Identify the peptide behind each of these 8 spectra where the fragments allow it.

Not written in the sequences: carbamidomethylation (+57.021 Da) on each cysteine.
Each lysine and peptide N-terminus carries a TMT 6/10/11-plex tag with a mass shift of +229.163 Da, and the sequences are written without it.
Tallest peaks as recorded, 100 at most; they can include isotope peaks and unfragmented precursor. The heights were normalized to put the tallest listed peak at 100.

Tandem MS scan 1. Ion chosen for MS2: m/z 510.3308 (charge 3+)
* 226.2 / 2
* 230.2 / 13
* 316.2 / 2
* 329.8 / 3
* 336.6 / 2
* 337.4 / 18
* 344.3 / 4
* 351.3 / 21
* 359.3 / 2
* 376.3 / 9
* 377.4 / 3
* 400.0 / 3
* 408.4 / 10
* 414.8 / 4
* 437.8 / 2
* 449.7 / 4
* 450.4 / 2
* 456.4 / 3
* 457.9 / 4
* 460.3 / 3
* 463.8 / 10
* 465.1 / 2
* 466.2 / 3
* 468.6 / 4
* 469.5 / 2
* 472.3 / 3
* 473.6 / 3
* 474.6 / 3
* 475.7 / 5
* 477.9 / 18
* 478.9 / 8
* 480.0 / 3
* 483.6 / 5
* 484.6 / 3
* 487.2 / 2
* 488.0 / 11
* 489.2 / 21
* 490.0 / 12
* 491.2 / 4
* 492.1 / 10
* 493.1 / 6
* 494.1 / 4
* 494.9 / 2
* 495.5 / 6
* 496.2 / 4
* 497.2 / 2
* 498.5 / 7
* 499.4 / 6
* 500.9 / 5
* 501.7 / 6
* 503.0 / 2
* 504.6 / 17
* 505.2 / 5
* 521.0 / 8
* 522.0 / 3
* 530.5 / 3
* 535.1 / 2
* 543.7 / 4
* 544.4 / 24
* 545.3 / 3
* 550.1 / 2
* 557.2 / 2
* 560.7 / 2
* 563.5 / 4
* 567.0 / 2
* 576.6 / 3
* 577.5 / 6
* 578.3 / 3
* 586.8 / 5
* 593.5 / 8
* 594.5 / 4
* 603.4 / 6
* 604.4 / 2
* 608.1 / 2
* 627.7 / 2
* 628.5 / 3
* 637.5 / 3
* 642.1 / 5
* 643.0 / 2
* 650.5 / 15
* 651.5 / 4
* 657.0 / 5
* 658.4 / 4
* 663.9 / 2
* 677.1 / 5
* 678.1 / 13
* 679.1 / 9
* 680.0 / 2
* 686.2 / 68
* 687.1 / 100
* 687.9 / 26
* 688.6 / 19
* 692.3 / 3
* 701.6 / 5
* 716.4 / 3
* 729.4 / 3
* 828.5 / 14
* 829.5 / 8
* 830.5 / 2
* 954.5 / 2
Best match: NKPQNIK
Probability: 90%
Other possibilities: none
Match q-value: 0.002 | From protein: Pro-neuregulin-1, membrane-bound isoform (NRG1, Q02297)
Peaks accounted for: b1+ 344.3, b2++ 351.3, y1+ 376.3, y1+ iso1 377.4, b4++ 463.8, y2+ 489.2, precursor-H2O+++ 504.6, y6++ 593.5, y3+ 603.4, y3+ iso1 604.4, b2+ 701.6, y5+ 828.5, y5+ iso1 829.5

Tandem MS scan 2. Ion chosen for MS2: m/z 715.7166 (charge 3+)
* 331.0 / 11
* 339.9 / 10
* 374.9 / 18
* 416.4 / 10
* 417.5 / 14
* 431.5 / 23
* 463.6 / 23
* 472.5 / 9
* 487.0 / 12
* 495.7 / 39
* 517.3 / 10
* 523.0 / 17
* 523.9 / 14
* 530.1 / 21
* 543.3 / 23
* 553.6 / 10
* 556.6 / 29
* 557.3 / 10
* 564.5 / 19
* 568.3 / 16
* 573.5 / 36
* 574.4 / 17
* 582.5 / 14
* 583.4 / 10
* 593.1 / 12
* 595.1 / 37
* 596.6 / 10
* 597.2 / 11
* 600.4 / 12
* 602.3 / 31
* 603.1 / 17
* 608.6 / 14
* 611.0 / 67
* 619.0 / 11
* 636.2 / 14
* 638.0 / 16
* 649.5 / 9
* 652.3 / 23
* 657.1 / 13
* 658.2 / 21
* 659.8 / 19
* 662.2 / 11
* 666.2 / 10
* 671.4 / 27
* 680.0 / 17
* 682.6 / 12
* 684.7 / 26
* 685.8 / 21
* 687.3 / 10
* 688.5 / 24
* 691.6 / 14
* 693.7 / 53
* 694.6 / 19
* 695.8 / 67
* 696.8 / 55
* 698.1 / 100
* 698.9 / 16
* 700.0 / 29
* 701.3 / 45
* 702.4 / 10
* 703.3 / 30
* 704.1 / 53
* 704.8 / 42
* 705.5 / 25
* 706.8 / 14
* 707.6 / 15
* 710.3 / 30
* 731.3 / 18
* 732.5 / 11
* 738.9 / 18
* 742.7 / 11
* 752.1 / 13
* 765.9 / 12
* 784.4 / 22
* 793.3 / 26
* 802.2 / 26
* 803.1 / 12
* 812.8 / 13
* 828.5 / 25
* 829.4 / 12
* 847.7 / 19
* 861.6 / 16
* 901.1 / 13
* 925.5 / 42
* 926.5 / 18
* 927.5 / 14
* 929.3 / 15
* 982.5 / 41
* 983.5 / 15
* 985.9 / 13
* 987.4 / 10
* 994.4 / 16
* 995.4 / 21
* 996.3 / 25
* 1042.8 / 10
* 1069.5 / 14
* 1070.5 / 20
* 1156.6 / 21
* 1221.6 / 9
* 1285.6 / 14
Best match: RGPHALQSSGPPSTPSSPR
Probability: 99%
Other possibilities: none
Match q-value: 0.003 | From protein: Transcription factor HIVEP2 (HIVEP2, P31629)
Peaks accounted for: b5++ 374.9, b6++ 431.5, y9++ 463.6, y5+ 543.3, b9-H2O++ 573.5, b9++ 582.5, b10++ 611.0, y7+ 731.3, b14++ 802.2, y8+ 828.5, y8+ iso1 829.4, b6+ 861.6, y9+ 925.5, y9+ iso1 926.5, y10+ 982.5, y10+ iso1 983.5, y11+ 1069.5, y12+ 1156.6

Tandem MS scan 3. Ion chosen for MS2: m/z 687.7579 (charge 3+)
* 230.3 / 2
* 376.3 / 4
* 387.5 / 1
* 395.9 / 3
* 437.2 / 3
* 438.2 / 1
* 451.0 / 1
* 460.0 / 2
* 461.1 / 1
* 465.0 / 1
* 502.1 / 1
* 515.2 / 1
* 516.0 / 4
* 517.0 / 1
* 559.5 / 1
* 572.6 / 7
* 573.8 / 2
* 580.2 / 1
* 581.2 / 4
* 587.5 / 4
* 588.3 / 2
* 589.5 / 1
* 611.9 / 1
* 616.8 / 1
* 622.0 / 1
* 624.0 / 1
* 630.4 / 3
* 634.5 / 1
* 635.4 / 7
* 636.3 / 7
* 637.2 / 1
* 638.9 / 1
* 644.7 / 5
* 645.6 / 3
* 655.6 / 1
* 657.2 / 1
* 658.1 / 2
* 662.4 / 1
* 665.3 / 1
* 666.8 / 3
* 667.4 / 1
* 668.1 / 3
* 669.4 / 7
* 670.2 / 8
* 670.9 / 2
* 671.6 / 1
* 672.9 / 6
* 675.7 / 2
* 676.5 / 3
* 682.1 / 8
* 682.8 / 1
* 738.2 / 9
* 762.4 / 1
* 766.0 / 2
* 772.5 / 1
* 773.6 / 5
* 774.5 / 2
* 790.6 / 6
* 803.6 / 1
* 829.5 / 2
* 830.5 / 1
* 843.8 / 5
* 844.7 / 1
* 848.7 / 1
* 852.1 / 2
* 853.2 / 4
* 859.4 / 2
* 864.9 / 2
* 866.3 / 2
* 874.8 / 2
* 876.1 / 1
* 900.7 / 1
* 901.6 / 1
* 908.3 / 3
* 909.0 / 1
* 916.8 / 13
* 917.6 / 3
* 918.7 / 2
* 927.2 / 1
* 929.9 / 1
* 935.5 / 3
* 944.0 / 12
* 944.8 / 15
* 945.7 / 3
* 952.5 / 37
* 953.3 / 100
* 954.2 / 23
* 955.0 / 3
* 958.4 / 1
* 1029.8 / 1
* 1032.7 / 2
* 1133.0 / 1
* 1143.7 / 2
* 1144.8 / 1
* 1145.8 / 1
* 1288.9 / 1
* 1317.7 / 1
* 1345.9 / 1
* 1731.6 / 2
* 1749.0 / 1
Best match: KGEGAQNQGKK
Probability: 99%
Other possibilities: none
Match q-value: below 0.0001 | From protein: Ribosome-binding protein 1 (RRBP1, Q9P2E9)
Peaks accounted for: y1+ 376.3, y3++ 395.9, y6++ 581.2, b1+ 587.5, b1+ iso1 588.3, precursor-H2O+++ 682.1, y10++ 738.2, y3+ 790.6, b10++ 843.8, b7+ 1143.7, b7+ iso1 1144.8

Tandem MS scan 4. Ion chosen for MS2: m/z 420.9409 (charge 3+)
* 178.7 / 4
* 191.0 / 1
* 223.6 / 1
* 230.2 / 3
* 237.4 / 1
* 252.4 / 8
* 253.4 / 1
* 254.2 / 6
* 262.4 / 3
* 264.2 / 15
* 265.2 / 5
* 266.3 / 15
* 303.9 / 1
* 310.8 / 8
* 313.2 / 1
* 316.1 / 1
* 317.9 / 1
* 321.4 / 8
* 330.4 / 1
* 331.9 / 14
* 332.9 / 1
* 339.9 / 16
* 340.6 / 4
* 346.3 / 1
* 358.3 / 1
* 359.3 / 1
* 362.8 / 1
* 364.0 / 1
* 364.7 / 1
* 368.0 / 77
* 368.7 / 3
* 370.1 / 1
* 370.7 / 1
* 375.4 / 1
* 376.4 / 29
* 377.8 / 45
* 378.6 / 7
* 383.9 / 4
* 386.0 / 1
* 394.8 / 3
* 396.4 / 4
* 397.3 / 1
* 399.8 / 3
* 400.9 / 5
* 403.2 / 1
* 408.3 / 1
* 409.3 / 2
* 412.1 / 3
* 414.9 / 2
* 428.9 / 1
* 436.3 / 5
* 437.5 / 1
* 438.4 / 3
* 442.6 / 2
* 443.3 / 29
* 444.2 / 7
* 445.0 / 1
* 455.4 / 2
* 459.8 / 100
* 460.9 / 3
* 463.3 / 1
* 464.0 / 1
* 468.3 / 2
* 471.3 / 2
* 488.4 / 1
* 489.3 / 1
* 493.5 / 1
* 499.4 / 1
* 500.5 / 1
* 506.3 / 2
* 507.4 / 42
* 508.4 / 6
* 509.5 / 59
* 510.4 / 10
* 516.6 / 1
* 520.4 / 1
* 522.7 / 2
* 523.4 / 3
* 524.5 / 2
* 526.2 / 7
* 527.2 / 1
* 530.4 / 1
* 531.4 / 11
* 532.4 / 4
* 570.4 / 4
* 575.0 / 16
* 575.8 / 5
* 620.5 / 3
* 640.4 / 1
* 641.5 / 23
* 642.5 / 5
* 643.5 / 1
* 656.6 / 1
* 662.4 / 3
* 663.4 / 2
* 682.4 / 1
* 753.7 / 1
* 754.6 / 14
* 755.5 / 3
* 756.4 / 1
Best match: AVVAALMK
Probability: 55%
Other possibilities: other 45%
Peaks accounted for: y1+ 376.4, b6++ 377.8, b7++ 443.3, y2+ 507.4, y2+ iso1 508.4, b4+ 570.4, y3+ 620.5, b5+ 641.5, b5+ iso1 642.5, b6+ 754.6, b6+ iso1 755.5

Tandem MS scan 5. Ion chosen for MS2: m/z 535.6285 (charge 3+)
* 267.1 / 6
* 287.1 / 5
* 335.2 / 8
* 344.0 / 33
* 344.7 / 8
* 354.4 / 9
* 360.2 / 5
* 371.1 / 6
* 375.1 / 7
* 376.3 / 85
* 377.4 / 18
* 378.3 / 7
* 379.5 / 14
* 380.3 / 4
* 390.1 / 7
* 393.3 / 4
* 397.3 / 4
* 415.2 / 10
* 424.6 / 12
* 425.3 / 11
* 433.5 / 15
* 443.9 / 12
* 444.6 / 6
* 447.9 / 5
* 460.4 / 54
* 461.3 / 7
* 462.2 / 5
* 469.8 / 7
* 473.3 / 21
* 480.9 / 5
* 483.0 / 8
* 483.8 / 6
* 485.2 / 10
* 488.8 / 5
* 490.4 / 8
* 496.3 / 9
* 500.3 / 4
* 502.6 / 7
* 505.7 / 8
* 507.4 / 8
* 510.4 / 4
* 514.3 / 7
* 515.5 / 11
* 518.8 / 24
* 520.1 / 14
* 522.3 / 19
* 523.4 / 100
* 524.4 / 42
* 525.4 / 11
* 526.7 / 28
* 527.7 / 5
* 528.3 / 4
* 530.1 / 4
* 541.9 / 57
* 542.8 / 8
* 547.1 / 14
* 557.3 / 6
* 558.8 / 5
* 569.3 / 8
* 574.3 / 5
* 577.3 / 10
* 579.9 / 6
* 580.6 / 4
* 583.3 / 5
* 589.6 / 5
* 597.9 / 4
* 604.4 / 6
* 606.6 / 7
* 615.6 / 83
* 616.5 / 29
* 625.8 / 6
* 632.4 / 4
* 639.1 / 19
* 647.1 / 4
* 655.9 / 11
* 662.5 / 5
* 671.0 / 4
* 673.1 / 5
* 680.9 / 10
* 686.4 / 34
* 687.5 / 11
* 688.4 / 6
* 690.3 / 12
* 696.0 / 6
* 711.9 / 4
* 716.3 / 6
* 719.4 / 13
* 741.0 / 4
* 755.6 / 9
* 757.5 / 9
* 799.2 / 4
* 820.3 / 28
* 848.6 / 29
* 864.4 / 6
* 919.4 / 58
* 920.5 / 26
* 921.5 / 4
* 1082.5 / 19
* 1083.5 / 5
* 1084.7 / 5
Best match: VENFEAYFK
Probability: 99%
Other possibilities: none
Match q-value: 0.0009 | From protein: Receptor-type tyrosine-protein phosphatase eta (PTPRJ, Q12913)
Peaks accounted for: y3++ 344.0, b4++ 360.2, y1+ 376.3, y1+ iso1 377.4, y4++ 379.5, b5++ 424.6, y5++ 443.9, b6++ 460.4, y2+ 523.4, y2+ iso1 524.4, b7++ 541.9, y7++ 574.3, b8++ 615.6, y8++ 639.1, y3+ 686.4, y3+ iso1 687.5, b4+ 719.4, y4+ 757.5, b6+ 919.4, b6+ iso1 920.5, b7+ 1082.5, b7+ iso1 1083.5

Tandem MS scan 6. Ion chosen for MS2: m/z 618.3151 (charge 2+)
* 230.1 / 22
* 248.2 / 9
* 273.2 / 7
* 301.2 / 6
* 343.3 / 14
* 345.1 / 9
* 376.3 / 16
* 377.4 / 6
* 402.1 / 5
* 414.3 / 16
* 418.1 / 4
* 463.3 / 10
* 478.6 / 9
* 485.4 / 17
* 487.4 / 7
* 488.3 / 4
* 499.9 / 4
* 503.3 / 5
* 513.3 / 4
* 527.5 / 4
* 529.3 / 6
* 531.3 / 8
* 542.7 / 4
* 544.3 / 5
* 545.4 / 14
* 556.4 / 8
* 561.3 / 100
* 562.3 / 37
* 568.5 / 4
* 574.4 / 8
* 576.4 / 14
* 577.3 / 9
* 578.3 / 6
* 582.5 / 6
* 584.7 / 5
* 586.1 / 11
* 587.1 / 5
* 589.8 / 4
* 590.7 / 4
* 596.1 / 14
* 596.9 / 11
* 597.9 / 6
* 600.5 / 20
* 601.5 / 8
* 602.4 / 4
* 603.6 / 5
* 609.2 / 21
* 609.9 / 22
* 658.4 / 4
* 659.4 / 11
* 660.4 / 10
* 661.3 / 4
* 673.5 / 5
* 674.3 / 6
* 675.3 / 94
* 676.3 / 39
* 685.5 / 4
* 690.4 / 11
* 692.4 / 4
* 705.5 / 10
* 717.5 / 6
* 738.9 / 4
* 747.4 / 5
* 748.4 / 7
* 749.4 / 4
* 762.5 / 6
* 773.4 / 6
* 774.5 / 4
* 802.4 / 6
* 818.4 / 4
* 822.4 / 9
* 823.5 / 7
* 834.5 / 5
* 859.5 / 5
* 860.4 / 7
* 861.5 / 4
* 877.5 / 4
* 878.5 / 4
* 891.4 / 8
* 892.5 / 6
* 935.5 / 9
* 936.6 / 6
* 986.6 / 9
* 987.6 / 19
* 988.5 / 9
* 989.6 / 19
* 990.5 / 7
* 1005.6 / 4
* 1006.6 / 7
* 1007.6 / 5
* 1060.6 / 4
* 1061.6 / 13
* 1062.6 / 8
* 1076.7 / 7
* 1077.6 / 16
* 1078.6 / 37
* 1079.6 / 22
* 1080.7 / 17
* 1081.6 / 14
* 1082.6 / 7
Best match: DGGTDFPAAR
Probability: 98%
Other possibilities: none
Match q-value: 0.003
Peaks accounted for: b1+ 345.1, y4+ 414.3, y5-NH3+ 544.3, y5+ 561.3, y5+ iso1 562.3, y6-H2O+ 658.4, y6-NH3+ 659.4, b5+ 675.3, y6+ 676.3, b6+ 822.4, y8+ 834.5, b9+ 1061.6, b9+ iso1 1062.6

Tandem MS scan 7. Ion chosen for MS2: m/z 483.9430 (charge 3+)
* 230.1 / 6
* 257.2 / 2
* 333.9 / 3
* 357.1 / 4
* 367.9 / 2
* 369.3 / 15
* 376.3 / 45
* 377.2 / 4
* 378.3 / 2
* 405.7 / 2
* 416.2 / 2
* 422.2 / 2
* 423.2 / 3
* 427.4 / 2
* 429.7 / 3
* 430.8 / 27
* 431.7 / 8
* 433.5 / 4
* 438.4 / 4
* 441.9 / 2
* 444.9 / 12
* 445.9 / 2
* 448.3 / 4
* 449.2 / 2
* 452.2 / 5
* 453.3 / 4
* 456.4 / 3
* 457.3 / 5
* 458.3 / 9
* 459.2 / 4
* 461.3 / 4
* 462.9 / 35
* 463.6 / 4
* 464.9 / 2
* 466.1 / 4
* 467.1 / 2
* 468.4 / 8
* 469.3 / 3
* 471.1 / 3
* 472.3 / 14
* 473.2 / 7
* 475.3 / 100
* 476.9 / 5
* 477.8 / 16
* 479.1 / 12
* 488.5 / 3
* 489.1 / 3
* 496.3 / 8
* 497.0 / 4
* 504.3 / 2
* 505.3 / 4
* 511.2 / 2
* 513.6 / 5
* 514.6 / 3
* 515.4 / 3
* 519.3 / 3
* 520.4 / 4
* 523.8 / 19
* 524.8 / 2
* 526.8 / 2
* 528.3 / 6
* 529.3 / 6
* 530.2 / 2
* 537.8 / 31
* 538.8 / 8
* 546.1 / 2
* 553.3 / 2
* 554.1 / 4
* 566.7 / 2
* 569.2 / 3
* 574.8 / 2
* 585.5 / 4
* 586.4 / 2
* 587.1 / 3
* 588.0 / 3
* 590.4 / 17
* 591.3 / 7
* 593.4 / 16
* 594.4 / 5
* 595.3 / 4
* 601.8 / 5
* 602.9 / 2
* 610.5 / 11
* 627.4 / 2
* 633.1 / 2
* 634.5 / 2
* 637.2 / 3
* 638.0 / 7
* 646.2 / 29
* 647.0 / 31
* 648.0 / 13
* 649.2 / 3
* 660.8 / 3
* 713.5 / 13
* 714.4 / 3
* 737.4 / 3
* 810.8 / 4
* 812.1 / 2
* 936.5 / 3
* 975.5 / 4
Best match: VQAGQM(ox)DVK
Probability: 99%
Other possibilities: none
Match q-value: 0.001 | From protein: Protein AHNAK2 (AHNAK2, Q8IVF2)
Peaks accounted for: y4++ 369.3, y1+ 376.3, y1+ iso1 377.2, b6++ 430.8, y2-NH3+ 458.3, y2+ 475.3, b3+ 528.3, b8++ 537.8, b4+ 585.5, b4+ iso1 586.4, y3+ 590.4, y3+ iso1 591.3, b5+ 713.5, b5+ iso1 714.4, y4+ 737.4

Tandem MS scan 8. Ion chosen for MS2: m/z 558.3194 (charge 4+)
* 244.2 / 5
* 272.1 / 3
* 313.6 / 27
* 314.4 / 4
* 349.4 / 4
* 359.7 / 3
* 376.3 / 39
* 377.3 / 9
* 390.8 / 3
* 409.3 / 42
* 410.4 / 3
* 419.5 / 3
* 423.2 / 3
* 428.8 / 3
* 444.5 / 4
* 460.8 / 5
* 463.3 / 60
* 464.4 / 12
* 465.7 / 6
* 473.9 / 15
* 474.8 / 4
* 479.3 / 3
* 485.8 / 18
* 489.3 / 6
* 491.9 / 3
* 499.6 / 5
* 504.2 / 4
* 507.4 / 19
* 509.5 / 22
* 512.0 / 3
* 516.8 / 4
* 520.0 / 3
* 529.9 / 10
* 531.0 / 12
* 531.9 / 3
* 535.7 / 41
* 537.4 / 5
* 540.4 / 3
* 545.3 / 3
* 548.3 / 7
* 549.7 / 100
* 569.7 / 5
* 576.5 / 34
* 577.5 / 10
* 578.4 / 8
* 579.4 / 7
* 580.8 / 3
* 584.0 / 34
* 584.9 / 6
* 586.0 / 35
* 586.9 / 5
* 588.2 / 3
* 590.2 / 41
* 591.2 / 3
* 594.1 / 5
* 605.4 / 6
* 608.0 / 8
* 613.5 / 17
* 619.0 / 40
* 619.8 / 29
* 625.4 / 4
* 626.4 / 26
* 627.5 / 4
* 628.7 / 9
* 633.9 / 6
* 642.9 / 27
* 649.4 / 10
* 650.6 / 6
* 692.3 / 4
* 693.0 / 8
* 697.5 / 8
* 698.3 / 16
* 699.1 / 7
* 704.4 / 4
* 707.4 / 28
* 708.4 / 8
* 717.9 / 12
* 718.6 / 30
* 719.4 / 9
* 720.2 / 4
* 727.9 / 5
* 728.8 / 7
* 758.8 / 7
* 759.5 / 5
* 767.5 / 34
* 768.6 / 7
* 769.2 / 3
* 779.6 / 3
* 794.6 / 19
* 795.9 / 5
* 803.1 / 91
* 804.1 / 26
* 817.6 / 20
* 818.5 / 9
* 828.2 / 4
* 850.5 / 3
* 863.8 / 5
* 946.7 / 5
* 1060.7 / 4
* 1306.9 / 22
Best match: LVYLVENPGGYVAYSK
Probability: 99%
Other possibilities: none
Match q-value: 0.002 | From protein: Transferrin receptor protein 1 (TFRC, P02786)
Peaks accounted for: y3++ 313.6, y1+ 376.3, y1+ iso1 377.3, b5++ 409.3, y2+ 463.3, y2+ iso1 464.4, b6++ 473.9, b7++ 531.0, y8++ 537.4, y9++ 586.0, b3+ 605.4, b9++ 608.0, y3+ 626.4, y10++ 642.9, y4+ 697.5, y11++ 707.4, b11++ 717.9, b12++ 767.5, b13++ 803.1, b5+ 817.6, b5+ iso1 818.5, b6+ 946.7, b7+ 1060.7

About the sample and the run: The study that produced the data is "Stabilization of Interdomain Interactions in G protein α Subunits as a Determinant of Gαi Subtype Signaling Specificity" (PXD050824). This one is from Homo sapiens. The peptides come from proteins digested with trypsin. Instrument: Orbitrap Fusion, CID. Fragment m/z values are accurate only to about 0.5.